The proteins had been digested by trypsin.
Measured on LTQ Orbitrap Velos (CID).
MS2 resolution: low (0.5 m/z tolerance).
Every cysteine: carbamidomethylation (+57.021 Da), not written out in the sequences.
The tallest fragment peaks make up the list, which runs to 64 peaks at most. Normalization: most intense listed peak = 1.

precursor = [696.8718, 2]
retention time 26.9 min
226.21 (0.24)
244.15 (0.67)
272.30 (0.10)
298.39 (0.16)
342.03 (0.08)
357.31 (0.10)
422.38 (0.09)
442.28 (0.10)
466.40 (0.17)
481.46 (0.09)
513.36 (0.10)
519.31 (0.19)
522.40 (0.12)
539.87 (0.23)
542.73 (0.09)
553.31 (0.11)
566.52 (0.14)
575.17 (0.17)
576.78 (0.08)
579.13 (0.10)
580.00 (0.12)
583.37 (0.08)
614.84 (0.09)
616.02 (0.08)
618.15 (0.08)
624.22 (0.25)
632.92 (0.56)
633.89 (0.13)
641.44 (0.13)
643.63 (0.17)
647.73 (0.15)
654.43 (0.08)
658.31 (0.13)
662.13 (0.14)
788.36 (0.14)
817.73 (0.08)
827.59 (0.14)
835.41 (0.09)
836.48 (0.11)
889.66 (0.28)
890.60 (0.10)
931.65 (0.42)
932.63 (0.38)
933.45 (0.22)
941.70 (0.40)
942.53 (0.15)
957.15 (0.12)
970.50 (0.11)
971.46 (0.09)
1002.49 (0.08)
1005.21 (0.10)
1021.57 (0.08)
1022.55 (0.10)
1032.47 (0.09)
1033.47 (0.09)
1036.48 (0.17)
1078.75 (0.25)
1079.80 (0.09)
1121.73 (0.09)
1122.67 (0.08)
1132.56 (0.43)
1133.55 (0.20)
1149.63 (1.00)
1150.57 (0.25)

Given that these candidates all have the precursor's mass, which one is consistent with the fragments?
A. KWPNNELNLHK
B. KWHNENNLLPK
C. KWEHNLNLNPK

Answer: B, KWHNENNLLPK. Matches (b and y ions) = 4 for A, 12 for B and 7 for C.

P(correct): 99%
Ions assigned: b9+ 1149.63 | y2+ 244.15 | y10++ 632.92 | b9-NH3+ 1132.56 | y8+ 941.70 | b9+ iso1 1150.57 | y9+ 1078.75 | y2-H2O+ 226.21 | y9++ 539.87 | b9-NH3+ iso1 1133.55 | b8+ 1036.48 | y8+ iso1 942.53 | y7+ 827.59 | y3+ 357.31 | y9+ iso1 1079.80